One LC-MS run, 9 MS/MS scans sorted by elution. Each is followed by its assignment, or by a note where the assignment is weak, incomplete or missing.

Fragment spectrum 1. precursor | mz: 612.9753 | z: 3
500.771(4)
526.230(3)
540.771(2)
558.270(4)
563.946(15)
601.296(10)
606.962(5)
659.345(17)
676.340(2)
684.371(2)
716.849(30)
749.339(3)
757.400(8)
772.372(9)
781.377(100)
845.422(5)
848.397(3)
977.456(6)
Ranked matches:
* FKEDVW[Dioxidation]SRPGGGGGISR (40%)
* none of these (60%)
Peak annotations: y11(2+) = 500.771 | b5-18 = 601.296 | y13(2+) = 659.345 | y14(2+) = 716.849 | y9 = 757.400 | y15-18(2+) = 772.372 | y15(2+) = 781.377 | y16(2+) = 845.422

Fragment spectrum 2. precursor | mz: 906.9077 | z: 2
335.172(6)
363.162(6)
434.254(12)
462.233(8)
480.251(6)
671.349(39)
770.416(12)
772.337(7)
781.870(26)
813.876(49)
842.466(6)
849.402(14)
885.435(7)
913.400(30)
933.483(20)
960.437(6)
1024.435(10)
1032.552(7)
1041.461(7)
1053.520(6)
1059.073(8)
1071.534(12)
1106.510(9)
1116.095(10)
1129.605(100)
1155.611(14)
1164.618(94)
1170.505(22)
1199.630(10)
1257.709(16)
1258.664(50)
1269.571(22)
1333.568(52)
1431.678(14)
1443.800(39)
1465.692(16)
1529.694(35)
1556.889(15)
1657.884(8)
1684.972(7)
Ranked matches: unknown

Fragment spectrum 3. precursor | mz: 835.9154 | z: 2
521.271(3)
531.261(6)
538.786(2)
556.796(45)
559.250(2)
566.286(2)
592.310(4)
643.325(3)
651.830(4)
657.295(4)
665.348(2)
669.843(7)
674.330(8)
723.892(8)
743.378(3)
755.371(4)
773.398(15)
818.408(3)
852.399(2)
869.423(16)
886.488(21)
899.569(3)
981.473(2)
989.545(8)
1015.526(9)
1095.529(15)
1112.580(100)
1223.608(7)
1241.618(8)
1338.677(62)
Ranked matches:
* AGGFPEPEIVH[Oxidation]YNPK (70%)
* AGGFPEPEIVHYNP[Oxidation]K (5%)
* none of these (25%)
Peak annotations (first sequence): y4 = 521.271 | a6 = 531.261 | y9(2+) = 556.796 | b6 = 559.250 | internal-PEPEI = 566.286 | internal-PEIVH[Oxidation] = 592.310 | y5-17 = 657.295 | y11(2+) = 669.843 | y5 = 674.330 | y12(2+) = 743.378 | y6 = 773.398 | y7 = 886.488 | y8 = 1015.526 | y9 = 1112.580 | y10-18 = 1223.608 | y10 = 1241.618 | y11 = 1338.677

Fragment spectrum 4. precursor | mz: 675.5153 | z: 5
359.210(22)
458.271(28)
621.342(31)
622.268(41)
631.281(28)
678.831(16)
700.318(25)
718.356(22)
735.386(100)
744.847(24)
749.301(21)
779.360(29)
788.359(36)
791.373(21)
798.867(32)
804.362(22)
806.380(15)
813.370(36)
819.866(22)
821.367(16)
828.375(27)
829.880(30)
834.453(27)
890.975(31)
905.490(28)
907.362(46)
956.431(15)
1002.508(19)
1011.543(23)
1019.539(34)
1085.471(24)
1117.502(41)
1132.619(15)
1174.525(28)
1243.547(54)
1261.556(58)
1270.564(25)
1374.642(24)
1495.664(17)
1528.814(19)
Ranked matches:
* SAEYM[Oxidation]THAPLGSLNSVGGVATEINAVNYVSPR and an iron(III) ion in place of three protons (+52.911 Da), position not fixed by the fragments (35%)
* none of these (65%)
Peak annotations: y3 = 359.210 | y4 = 458.271 | y5 = 621.342 | b12-18(2+) = 622.268 | b12(2+) = 631.281 | b13-18(2+) = 678.831 | y6-17 = 718.356 | y6 = 735.386 | b14(2+) = 744.847 | b15-18(2+) = 779.360 | b15(2+) = 788.359 | y15-17(2+) = 813.370 | y7 = 834.453 | y8 = 905.490 | b8 = 907.362 | y9-17 = 1002.508 | y9 = 1019.539 | b10 = 1117.502 | y10 = 1132.619 | b11 = 1174.525 | b12-18 = 1243.547 | b12 = 1261.556 | b25(2+) = 1270.564 | b13 = 1374.642

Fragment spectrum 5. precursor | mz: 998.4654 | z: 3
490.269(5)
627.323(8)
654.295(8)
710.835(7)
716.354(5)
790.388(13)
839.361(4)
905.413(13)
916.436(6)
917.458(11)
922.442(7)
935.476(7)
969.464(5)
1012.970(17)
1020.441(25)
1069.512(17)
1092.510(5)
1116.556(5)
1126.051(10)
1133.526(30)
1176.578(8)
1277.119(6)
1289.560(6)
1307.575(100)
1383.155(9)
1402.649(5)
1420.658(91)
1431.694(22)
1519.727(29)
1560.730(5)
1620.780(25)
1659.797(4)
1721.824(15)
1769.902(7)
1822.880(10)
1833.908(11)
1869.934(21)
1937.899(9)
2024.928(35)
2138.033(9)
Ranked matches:
* GGNPDSNTLISDTTTVIC[Propionamide]LDDYHSLDR (90%)
PTMs: propionamide on C18
Theoretical neutral mass: 2992.3720 Da
Organism: Arabidopsis thaliana
Peak annotations: y4 = 490.269 | y5 = 627.323 | y10(2+) = 654.295 | y11(2+) = 710.835 | y6 = 790.388 | b9-17 = 839.361 | y7 = 905.413 | y24(3+) = 922.442 | b10 = 969.464 | y17(2+) = 1012.970 | y8 = 1020.441 | y18(2+) = 1069.512 | y19(2+) = 1126.051 | y9 = 1133.526 | y20(2+) = 1176.578 | y22(2+) = 1277.119 | y10-18 = 1289.560 | y10 = 1307.575 | y24(2+) = 1383.155 | y11-18 = 1402.649 | y11 = 1420.658 | y12 = 1519.727 | y13 = 1620.780 | y14 = 1721.824 | y15 = 1822.880 | y16 = 1937.899 | y17 = 2024.928 | y18 = 2138.033

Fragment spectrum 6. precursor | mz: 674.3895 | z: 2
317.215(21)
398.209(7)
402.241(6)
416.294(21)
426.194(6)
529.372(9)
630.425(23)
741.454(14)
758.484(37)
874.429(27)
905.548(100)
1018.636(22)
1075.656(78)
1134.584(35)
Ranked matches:
* NGTGLFQTIVGLK (99%)
PTMs: none
Theoretical neutral mass: 1346.7558 Da
Organism: Arabidopsis thaliana
Peak annotations: y3 = 317.215 | y4 = 416.294 | b5-17 = 426.194 | y5 = 529.372 | y6 = 630.425 | y7-17 = 741.454 | y7 = 758.484 | y8 = 905.548 | y9 = 1018.636 | y10 = 1075.656

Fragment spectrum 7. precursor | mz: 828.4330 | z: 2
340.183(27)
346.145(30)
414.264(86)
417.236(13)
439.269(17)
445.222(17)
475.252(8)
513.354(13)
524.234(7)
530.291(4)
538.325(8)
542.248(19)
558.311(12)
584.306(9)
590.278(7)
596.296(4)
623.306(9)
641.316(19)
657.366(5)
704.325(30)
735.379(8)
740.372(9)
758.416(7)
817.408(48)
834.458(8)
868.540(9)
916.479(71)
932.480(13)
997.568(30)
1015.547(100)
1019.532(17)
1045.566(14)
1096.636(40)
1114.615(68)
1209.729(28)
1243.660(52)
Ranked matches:
* DSPLEVVVLNDS[Formyl]GGVK (85%)
* none of these (15%)
PTMs: formylation on S12
Theoretical neutral mass: 1654.8414 Da
Peak annotations: y5 = 475.252 | b5-18 = 524.234 | internal-PLEVV = 538.325 | b5 = 542.248 | y6 = 590.278 | b6-18 = 623.306 | b6 = 641.316 | y7 = 704.325 | y8 = 817.408 | y9 = 916.479 | y10 = 1015.547 | y11 = 1114.615 | y12 = 1243.660

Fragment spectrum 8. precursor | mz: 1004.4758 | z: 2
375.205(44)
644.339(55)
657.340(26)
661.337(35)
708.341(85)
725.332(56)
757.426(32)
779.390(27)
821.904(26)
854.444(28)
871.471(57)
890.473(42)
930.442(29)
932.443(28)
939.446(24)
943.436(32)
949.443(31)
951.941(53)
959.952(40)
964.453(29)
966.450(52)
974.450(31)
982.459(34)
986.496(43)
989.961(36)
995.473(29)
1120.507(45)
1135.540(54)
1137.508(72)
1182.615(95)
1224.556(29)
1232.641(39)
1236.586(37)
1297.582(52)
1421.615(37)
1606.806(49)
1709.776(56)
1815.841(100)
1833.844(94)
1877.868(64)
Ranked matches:
* IFNVLGEPVDNLGPVDTR and an iron(III) ion in place of three protons (+52.911 Da), position not fixed by the fragments (40%)
* none of these (60%)
Peak annotations: b3 = 375.205 | y6 = 644.339 | y7 = 757.426 | y8-17 = 854.444 | y8 = 871.471 | y9 = 986.496 | parent-18(2+) = 995.473 | y11 = 1182.615 | b17-18 = 1815.841 | b17 = 1833.844

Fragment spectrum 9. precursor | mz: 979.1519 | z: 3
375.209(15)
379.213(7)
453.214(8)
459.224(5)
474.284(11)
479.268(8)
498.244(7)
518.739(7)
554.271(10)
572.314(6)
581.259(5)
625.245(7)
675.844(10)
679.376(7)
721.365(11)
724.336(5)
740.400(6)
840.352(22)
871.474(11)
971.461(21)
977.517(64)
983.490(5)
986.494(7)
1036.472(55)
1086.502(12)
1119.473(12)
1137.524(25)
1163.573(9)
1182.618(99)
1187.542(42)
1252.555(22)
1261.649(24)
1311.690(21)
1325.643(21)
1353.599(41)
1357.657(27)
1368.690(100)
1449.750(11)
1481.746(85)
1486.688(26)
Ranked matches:
* [Formyl]-HVLGWKPEFDLVEGLTDSYNLDFGR (30%)
* none of these (70%)
Peak annotations: b6(2+) = 375.209 | y3 = 379.213 | b11(2+) = 675.844 | y6 = 721.365 | y8 = 971.461 | y18-18(2+) = 1036.472 | y9 = 1086.502 | y10 = 1187.542 | y12 = 1357.657 | b12 = 1449.750 | y13 = 1486.688

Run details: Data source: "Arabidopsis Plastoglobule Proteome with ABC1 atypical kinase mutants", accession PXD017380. Species: Arabidopsis thaliana. Experimental condition: strain: Col-0; time: 2.5 weeks growth; medium: soil, 16 hour photoperiod. The digestion used trypsin. Analysis was carried out on Q Exactive.